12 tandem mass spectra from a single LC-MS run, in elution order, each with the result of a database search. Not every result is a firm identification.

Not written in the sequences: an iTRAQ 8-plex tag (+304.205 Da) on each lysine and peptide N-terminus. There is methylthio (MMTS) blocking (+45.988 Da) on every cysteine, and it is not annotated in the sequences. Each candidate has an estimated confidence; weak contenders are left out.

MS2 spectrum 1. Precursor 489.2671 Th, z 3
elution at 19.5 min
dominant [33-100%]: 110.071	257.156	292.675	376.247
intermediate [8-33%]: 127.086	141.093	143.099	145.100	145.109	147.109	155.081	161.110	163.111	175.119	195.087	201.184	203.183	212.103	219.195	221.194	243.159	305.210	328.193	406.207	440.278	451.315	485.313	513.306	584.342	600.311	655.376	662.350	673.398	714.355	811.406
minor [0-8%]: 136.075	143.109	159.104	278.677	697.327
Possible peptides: {"AHAAPNCK": 0.99}
Fragment annotation: 110.071 (imm H); 212.103 (int. PN); 257.156 (b2(2+)); 292.675 (b3(2+)); 305.210 (intact tag); 328.193 (b4(2+)); 376.247 (b1); 406.207 (y4(2+)); 451.315 (y1); 485.313 (a2); 513.306 (b2); 584.342 (b3); 600.311 (y2); 655.376 (b4); 697.327 (y3-NH3); 714.355 (y3); 811.406 (y4)

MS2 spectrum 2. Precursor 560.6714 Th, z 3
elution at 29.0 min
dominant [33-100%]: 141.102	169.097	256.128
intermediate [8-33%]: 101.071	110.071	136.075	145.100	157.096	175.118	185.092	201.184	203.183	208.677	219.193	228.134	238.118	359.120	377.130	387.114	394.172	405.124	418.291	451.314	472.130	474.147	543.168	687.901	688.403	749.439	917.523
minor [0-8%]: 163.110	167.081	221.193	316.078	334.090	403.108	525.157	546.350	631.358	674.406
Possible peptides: {"LQQAPAPLRQPR via the M+1 peak": 0.65}
Fragment annotation: 101.071 (imm Q); 175.118 (y1); 418.291 (b1); 546.350 (b2); 631.358 (y11(2+)); 674.406 (b3); 749.439 (y6-NH3); 917.523 (y8-NH3)

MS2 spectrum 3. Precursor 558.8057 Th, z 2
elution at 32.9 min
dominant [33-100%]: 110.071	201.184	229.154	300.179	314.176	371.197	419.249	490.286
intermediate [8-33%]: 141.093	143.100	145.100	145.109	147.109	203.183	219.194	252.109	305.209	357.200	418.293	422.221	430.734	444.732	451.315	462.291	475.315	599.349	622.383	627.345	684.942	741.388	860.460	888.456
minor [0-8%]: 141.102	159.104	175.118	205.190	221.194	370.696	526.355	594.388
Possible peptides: {"NAHNFPL": 0.95}
Fragment annotation: 110.071 (imm H); 229.154 (y2); 252.109 (int. HN); 305.209 (intact tag); 371.197 (b4(2+)); 419.249 (b1); 444.732 (b5(2+)); 462.291 (a2); 490.286 (b2); 599.349 (a3); 627.345 (b3); 741.388 (b4); 860.460 (a5); 888.456 (b5)

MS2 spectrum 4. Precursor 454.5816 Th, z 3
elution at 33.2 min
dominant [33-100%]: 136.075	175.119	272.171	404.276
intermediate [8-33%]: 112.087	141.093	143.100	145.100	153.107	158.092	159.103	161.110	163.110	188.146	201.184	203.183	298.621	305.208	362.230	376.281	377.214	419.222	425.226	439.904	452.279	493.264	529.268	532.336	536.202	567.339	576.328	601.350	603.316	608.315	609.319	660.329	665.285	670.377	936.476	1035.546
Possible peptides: unassigned

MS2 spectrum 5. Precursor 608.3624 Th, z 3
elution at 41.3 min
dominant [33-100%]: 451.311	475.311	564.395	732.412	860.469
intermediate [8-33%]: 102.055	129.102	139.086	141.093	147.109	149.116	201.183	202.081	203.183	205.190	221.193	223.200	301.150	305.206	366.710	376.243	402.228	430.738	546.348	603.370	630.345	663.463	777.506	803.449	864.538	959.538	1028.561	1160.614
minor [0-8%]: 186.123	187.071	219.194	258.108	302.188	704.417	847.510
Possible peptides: {"AVAGEAGVSNVLK": 0.99}
Fragment annotation: 102.055 (imm E); 187.071 (int. GE); 202.081 (int. SN); 258.108 (int. AGE); 301.150 (int. VSN); 376.243 (b1); 451.311 (y1); 475.311 (b2); 546.348 (b3); 564.395 (y2); 603.370 (b4); 663.463 (y3); 704.417 (a5); 732.412 (b5); 777.506 (y4); 803.449 (b6); 847.510 (y5-NH3); 860.469 (b7); 864.538 (y5); 959.538 (b8); 1028.561 (b9-H2O); 1160.614 (b10)

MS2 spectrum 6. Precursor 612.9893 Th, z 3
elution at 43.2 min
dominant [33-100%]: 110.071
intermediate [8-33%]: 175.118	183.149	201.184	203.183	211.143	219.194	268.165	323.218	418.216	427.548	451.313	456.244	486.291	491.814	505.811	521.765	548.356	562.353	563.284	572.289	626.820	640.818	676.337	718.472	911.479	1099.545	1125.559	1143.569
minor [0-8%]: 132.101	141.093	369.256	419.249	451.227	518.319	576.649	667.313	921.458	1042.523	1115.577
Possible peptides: {"RSAEYMTHAPLGSL": 0.99}
Fragment annotation: 110.071 (imm H); 132.101 (y1); 183.149 (int. PL-CO); 211.143 (int. PL); 268.165 (int. PLG); 456.244 (b5(2+)); 486.291 (y5); 521.765 (b6(2+)); 563.284 (b7-H2O(2+)); 572.289 (b7(2+)); 640.818 (b8(2+)); 676.337 (b9(2+)); 911.479 (b5); 1042.523 (b6); 1115.577 (a7); 1125.559 (b7-H2O); 1143.569 (b7)

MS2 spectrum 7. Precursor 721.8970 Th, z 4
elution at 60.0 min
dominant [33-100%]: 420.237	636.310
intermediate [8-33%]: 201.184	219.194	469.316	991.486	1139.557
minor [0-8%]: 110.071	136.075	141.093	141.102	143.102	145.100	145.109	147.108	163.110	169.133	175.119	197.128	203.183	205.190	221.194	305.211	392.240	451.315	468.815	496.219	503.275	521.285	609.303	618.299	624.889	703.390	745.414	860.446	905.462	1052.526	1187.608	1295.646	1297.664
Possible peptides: {"SIKPVN[Deamidated]FQSSPVMDNETILR": 0.85}
Fragment annotation: 175.119 (y1); 305.211 (intact tag); 392.240 (b1); 469.316 (b3(2+)); 624.889 (b6(2+)); 745.414 (y6); 860.446 (y7); 991.486 (y8); 1187.608 (y10)

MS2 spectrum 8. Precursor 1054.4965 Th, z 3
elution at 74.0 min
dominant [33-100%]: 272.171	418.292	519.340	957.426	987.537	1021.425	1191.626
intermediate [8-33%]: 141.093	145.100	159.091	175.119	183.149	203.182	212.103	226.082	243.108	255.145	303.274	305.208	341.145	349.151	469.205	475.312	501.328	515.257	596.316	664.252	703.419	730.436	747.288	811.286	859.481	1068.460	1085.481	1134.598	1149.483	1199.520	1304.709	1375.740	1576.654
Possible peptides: {"LTPNEQFGIAFN[Deamidated]GGFNQPIM[Oxidation]CGGEPR": 0.65, "LTPNEQFGIAFNGGFN[Deamidated]QPIM[Oxidation]CGGEPR": 0.20}
Fragment annotation, taking the likeliest candidate: 175.119 (y1); 212.103 (int. PN); 243.108 (int. NQ); 255.145 (y2-NH3); 272.171 (y2); 341.145 (int. PNE); 418.292 (b1); 469.205 (int. PNEQ); 501.328 (b2-H2O); 515.257 (y5); 519.340 (b2); 664.252 (y6); 730.436 (b4); 747.288 (y7-CH4SO); 811.286 (y7); 859.481 (b5); 957.426 (y9-CH4SO); 987.537 (b6); 1021.425 (y9); 1085.481 (y10-CH4SO); 1134.598 (b7); 1149.483 (y10); 1191.626 (b8); 1199.520 (y11-CH4SO); 1304.709 (b9); 1375.740 (b10)

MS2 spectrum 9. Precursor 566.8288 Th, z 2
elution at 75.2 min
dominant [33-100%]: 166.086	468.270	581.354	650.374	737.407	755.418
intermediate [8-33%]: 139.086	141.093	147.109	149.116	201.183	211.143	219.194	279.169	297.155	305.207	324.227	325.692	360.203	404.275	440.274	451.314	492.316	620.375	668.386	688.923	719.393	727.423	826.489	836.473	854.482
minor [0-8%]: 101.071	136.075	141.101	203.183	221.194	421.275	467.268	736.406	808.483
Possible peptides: {"YLSSVLF": 0.98}
Fragment annotation: 136.075 (imm Y); 166.086 (y1); 279.169 (y2); 440.274 (a1); 468.270 (b1); 581.354 (b2); 650.374 (b3-H2O); 668.386 (b3); 727.423 (a4); 737.407 (b4-H2O); 755.418 (b4); 826.489 (a5); 836.473 (b5-H2O); 854.482 (b5)

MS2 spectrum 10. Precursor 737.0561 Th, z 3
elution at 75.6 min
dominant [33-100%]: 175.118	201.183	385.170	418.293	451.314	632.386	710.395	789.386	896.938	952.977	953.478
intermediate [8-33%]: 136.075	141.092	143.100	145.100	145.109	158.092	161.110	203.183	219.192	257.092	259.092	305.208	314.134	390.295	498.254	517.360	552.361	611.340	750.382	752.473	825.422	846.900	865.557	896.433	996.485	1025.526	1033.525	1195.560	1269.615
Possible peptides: unidentified

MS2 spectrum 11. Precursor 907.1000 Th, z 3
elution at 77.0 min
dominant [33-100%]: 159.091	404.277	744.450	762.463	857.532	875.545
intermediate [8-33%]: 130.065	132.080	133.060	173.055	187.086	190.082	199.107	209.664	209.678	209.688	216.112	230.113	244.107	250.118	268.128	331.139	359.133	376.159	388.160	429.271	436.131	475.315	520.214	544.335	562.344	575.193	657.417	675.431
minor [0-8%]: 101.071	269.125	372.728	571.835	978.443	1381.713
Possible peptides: {"VASISLPTSCASAGTQCLISGWGN": 0.90}
Source protein: Serine protease 1 (PRSS1, P00760)
Protein positions: 123-146
Organism: Bos taurus
Fragment annotation: 101.071 (imm Q); 133.060 (y1); 159.091 (imm W); 173.055 (y2-NH3); 190.082 (y2); 199.107 (int. PT); 216.112 (int. GW-CO); 230.113 (int. TQ); 244.107 (int. GW); 331.139 (int. SGW); 359.133 (y3-NH3); 376.159 (y3); 388.160 (int. SGWG); 404.277 (b1); 436.131 (int. GTQC); 475.315 (b2); 520.214 (y5); 544.335 (b3-H2O); 562.344 (b3); 657.417 (b4-H2O); 675.431 (b4); 744.450 (b5-H2O); 762.463 (b5); 857.532 (b6-H2O); 875.545 (b6)

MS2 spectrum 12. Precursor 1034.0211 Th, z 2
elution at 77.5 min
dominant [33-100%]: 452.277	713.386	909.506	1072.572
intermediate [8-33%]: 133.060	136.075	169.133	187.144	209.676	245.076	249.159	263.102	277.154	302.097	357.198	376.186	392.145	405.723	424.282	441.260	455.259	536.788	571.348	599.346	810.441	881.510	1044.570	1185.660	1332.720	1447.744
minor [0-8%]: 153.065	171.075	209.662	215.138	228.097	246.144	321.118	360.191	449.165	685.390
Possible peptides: {"FFNPVYLFDEGSTIN": 0.99}
Fragment annotation: 133.060 (y1); 136.075 (imm Y); 187.144 (int. TI-CO); 215.138 (int. TI); 245.076 (int. DE); 246.144 (y2); 249.159 (int. YL-CO); 263.102 (int. FD); 277.154 (int. YL); 302.097 (int. DEG); 360.191 (int. PVY); 376.186 (int. LFD); 392.145 (int. FDE); 424.282 (a1); 449.165 (int. FDEG); 452.277 (b1); 571.348 (a2); 599.346 (b2); 685.390 (a3); 713.386 (b3); 810.441 (b4); 881.510 (a5); 909.506 (b5); 1044.570 (a6); 1072.572 (b6); 1185.660 (b7); 1332.720 (b8); 1447.744 (b9)

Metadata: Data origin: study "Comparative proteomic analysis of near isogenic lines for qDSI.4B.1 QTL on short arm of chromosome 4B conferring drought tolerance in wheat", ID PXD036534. Origin (species): Triticum aestivum. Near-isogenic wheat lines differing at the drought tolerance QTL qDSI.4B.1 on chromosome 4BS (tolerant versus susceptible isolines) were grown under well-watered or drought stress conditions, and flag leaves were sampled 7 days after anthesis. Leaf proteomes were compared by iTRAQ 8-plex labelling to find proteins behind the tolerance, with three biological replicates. Sample conditions: strain: near-isogenic line pair qDSI.4B.1-8; material: flag leaf; time: 7 days after anthesis; fraction: 8. The protease here was trypsin. Acquired on Q Exactive HF.